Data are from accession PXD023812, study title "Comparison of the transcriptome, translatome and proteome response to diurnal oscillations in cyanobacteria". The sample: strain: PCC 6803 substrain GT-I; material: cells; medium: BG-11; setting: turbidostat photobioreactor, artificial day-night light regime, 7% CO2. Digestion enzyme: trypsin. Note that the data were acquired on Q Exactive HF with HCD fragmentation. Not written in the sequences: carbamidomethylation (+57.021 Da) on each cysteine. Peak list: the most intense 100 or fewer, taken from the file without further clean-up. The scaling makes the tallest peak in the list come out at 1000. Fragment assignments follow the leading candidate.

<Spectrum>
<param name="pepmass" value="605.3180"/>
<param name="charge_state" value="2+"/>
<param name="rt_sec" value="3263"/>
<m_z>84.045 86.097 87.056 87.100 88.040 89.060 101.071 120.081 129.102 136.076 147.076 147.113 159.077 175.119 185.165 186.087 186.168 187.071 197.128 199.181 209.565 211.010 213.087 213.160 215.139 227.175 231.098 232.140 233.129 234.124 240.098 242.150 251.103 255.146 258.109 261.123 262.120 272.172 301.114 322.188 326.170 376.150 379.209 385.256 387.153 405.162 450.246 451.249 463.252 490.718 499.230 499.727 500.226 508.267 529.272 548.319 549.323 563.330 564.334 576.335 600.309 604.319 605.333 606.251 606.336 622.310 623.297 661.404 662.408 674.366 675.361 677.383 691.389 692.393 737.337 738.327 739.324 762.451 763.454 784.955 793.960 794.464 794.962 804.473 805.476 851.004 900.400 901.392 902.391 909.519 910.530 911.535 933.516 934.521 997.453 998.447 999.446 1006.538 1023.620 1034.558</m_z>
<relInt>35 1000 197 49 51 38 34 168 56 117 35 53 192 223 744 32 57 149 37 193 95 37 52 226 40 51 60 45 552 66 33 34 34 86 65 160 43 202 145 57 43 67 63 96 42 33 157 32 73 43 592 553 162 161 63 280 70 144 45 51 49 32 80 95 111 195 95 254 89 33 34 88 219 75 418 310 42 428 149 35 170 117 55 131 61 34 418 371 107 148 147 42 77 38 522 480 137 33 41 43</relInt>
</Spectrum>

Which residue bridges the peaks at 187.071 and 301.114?
Gap of 114.043 observed, consistent with residue mass 114.043 for asparagine (N).

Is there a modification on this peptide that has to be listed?
No modification to report.

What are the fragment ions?
imm(L/I) = 86.097 | imm(N) = 87.056 | imm(L/I) iso1 = 87.100 | a1 = 88.040 | imm(F) = 120.081 | imm(Y) = 136.076 | a2 = 159.077 | y1 = 175.119 | b2 = 187.071 | y2-NH3 = 255.146 | y2 = 272.172 | b3 = 301.114 | y3 = 385.256 | y4 = 548.319 | y4 iso1 = 549.323 | y5 = 661.404 | y5 iso1 = 662.408 | y6 = 762.451 | y6 iso1 = 763.454 | y7 = 909.519 | y7 iso1 = 910.530 | y7 iso2 = 911.535 | y8-NH3 = 1006.538

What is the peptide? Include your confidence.
DANFTLYLPR (0.99)

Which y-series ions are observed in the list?
y1, y2, y3, y4, y5, y6 and y7.

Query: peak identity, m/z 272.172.
What appears at m/z 272.172 is y2, namely the last 2 residues (PR), charge 1+.

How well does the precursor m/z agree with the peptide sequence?
The calculated m/z equals 605.3168; accordingly, the error equals +2.0 ppm.

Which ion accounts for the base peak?
m/z 86.097 is labelled imm(L/I), which refers to the immonium ion of leucine or isoleucine.